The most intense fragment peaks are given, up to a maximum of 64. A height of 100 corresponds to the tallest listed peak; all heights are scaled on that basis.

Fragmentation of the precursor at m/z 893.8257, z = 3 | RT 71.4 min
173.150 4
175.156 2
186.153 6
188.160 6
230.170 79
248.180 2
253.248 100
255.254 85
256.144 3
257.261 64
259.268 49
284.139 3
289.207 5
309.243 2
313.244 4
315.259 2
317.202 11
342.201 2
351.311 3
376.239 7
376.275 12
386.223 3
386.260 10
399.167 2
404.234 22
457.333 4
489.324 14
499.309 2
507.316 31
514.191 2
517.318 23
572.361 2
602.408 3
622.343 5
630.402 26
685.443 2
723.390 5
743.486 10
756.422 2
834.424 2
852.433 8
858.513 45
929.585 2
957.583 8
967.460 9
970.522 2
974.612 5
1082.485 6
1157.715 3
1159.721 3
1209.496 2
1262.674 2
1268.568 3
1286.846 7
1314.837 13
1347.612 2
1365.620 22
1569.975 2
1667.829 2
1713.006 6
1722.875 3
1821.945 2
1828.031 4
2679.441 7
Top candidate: (+229.16)-SSILLDVK(+229.16)PWDDETDMK(+229.16), secure
Modified residues: a TMT 6/10/11-plex tag on the N-terminus, a TMT 6/10/11-plex tag on K8 and a TMT 6/10/11-plex tag on K17
Intensity explained: 53%
Source protein: Translation elongation factor EF1B beta/delta subunit guanine nucleotide exchange domain-containing protein (KIW84_020638, A0A9D4Y628)
Location: 136-152
Observed mass: 2678.455 Da
Order not shown by the fragments: none
Peak assignments:
intact tag: 230.170
a1: 289.207
b1: 317.202
internal-LLD: 342.201
a2: 376.239
y1: 376.275
b2-H2O: 386.223
internal-PWD: 399.167
b2: 404.234
a3: 489.324
b3-H2O: 499.309
y2: 507.316
internal-PWDD: 514.191
b3: 517.318
internal-DVK(+229.16): 572.361
a4: 602.408
y3: 622.343
b4: 630.402
internal-LDVK(+229.16): 685.443
y4: 723.390
b5: 743.486
internal-K(+229.16)PWD: 756.422
y5-H2O: 834.424
y5: 852.433
b6: 858.513
a7: 929.585
b7: 957.583
y6: 967.460
b13-NH3^2: 970.522
y7: 1082.485
y8: 1268.568
a8: 1286.846
b8: 1314.837
y9-H2O: 1347.612
y9: 1365.620
b11: 1713.006
y10: 1722.875
y11: 1821.945
b12: 1828.031
p: 2679.441

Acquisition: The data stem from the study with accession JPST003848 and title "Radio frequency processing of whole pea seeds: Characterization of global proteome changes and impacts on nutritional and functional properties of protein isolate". The biological material was derived from Lathyrus oleraceus subsp. oleraceus. Conditions of this sample: material: seed protein isolate. Enzymatic digestion was performed using trypsin. The mass spectrometer was Q Exactive.